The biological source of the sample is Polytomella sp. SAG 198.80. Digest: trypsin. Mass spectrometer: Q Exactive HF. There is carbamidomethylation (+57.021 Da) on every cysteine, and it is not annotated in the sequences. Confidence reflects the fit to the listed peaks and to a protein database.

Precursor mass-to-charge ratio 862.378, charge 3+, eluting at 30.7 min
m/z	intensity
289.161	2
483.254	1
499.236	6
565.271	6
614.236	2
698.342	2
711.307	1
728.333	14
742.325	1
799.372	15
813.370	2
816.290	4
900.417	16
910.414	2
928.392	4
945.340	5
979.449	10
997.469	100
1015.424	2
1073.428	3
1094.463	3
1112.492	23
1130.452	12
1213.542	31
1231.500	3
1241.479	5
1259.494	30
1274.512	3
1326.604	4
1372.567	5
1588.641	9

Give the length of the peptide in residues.
It contains 23 residues.

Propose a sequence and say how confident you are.
ADKPASQDDSDEITDPTAYFENR
P(correct): 0.99

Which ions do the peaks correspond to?
289.161,y(2)
483.254,b(5)
499.236,y(8)(2+)
565.271,y(4)
614.236,internal PASQDD
698.342,b(7)
711.307,y(5)-NH3
728.333,y(5)
799.372,y(6)
813.370,b(8)
900.417,y(7)
928.392,b(9)
979.449,y(8)-H2O
997.469,y(8)
1015.424,b(10)
1112.492,y(9)
1130.452,b(11)
1213.542,y(10)
1231.500,a(12)
1241.479,b(12)-H2O
1259.494,b(12)
1372.567,b(13)
1588.641,b(15)

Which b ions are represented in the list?
b5, b7, b8, b9, b10, b11, b12, b13 and b15.

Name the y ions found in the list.
y2, y4, y5, y6, y7, y8, y9 and y10.